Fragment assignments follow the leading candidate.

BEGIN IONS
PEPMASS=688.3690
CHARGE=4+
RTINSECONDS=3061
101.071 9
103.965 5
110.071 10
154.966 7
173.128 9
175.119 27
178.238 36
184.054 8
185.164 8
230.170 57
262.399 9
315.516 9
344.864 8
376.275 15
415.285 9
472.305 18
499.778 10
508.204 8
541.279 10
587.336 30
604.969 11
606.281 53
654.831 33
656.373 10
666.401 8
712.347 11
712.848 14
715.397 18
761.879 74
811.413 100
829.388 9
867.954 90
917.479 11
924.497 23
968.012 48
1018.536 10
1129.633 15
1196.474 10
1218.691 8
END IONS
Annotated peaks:
811.413	y11^2+
867.954	y12^2+
761.879	y10^2+
230.170	cleaved tag
606.281	y4
968.012	y14^2+
654.831	y8^2+
587.336	b4
175.119	y1
924.497	y13^2+
715.397	b5
472.305	b3
1129.633	b9
712.848	y9^2+ M+1
712.347	y9^2+
110.071	imm H
499.778	b8-H2O^2+
541.279	y11^3+
1018.536	y15^2+
415.285	b2
101.071	imm Q
Peptide matches:
1) K(tmt)GGDQTSLLVVDK(tmt)ETDHMYR: 99%
Formula: C113[13C]8H198N30[15N]2O38S
Theoretical neutral mass: 2749.4475 Da
Explained intensity: 78%
Bond coverage: 13 of 19
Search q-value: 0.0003
Protein: PDZ domain-containing protein (PDZK1, A0ABI7ZKX1)
Species: Felis catus

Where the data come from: This one is from Felis catus. Tissue bead-beaten in RIPA, spiked with beta-lactoglobulin, reduced, alkylated, acetone precipitated, trypsin/Lys-C digested, TMT 6-plex labelled, pooled, RP and SCX cleaned; nanoLC-MS/MS on Orbitrap Fusion Lumos, three injections per TMT set. Conditions of this sample: material: kidney medulla. The protease used was trypsin. Mass spectrometer: Orbitrap Fusion Lumos.